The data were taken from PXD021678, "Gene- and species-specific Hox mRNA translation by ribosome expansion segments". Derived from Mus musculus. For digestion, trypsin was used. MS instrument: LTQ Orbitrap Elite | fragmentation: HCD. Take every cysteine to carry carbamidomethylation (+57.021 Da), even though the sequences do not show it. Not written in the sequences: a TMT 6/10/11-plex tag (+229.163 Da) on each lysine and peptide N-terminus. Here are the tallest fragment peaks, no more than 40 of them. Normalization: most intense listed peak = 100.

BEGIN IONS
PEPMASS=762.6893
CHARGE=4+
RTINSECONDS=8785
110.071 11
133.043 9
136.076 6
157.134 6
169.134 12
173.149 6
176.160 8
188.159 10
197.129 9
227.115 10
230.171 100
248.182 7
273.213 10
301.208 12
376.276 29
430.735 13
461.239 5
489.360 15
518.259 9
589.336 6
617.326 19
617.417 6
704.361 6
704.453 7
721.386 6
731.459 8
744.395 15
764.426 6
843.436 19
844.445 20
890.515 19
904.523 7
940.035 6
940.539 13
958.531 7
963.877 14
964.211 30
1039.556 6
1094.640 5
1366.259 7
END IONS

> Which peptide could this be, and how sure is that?
ACGVSRPVIACSVTIKEGSQLK
Reliability: 99%
Alternatives: none in contention

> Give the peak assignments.
133.043 immonium C(cam), 169.134 int(PV-CO), 197.129 int(PV), 230.171 cleaved tag, 273.213 a1, 301.208 b1, 376.276 y1, 430.735 b6++, 461.239 b2, 489.360 y2, 518.259 b3, 589.336 a4, 617.326 b4, 617.417 y3, 704.361 b5, 704.453 y4, 731.459 y9++, 744.395 b12++, 843.436 b6-NH3, 844.445 b14++, 890.515 y6, 904.523 y12++, 940.035 y13++, 940.539 y13++ isotope, 1039.556 b8-NH3, 1094.640 y16++

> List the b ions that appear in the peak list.
b1, b2, b3, b4, b5, b6, b12 and b14.